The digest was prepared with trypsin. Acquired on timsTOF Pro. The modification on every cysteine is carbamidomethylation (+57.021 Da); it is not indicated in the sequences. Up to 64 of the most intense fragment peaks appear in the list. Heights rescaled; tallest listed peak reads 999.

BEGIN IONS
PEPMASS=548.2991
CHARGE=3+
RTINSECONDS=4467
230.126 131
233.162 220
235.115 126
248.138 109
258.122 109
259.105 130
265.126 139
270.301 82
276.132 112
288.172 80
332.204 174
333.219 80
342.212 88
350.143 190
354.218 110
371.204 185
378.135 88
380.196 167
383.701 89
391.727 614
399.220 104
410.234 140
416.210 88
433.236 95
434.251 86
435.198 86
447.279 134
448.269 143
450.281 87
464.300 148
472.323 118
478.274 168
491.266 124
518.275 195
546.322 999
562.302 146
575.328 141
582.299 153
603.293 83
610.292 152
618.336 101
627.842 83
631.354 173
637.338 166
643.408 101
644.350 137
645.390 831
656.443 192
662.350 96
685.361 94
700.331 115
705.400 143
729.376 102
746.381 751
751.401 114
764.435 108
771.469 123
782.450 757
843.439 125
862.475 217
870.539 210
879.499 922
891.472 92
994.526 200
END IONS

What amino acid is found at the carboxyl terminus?
Lysine, i.e. K.

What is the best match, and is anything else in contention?
QFIFIDPHVLQSAK, confident

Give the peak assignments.
546.322  y5
879.499  y8
645.390  y6
782.450  y7
746.381  b6-H2O
391.727  y7 2+
862.475  y8-NH3
994.526  y9
518.275  b4-H2O
350.143  internal DPH
371.204  b3-H2O
631.354  b5-H2O
478.274  internal HVLQ
575.328  internal PHVLQ
259.105  b2-NH3
843.439  b7-H2O
276.132  b2
248.138  a2
258.122  b2-H2O
764.435  y7-H2O
433.236  y4
416.210  y4-NH3
627.842  y11 2+

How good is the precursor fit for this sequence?
The theoretical m/z is 548.3032, which gives an error of -7.5 ppm.